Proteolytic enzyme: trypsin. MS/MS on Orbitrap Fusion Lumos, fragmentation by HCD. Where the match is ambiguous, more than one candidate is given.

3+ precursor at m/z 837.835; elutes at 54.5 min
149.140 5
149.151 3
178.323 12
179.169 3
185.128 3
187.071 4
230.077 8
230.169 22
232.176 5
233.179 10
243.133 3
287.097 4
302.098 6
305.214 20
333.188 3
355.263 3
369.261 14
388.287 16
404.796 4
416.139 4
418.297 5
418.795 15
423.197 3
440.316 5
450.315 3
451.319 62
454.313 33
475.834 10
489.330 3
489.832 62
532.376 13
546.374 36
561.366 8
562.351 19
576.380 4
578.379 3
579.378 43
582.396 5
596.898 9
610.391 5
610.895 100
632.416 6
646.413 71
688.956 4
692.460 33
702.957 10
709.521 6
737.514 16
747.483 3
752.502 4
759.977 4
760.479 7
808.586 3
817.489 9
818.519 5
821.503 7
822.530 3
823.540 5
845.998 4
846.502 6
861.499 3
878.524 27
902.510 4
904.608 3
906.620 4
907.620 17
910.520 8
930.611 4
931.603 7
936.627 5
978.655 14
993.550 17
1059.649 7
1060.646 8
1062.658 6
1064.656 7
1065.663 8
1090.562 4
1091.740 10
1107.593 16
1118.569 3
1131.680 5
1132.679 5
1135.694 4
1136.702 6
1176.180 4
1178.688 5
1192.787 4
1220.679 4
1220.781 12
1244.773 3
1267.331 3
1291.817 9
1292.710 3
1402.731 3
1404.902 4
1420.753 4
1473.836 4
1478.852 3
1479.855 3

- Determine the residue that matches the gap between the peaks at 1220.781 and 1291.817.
  The two peaks differ by 71.036; this matches alanine (A), residue mass 71.037.

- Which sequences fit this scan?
  (+304.21)-K(+304.21)VAAIEALNDGELQK(+304.21) - firm, 99%

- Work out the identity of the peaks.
  internal-AI 185.128; internal-GE 187.071; internal-ND 230.077; internal-IE 243.133; internal-NDG 287.097; internal-DGE 302.098; whole tag 305.214; b1 2+ 369.261; internal-NDGE 416.139; b2 2+ 418.795; y1 451.319; b3 2+ 454.313; b4 2+ 489.832; b5 2+ 546.374; y2-H2O 561.366; y2-NH3 562.351; y2 579.378; b6 2+ 610.895; b7 2+ 646.413; y3 692.460; b8 2+ 702.957; a1 709.521; b1 737.514; b9 2+ 759.977; b9 2+ isotope 760.479; a2 808.586; b10 2+ 817.489; y4 821.503; b11 2+ 845.998; b11 2+ isotope 846.502; y5-NH3 861.499; y5 878.524; b3 907.620; b12 2+ 910.520; b4 978.655; y6 993.550; y7-NH3 1090.562; b5 1091.740; y7 1107.593; a6 1192.787; y8 1220.679; b6 1220.781; b7 1291.817; b8 1404.902; y10 1420.753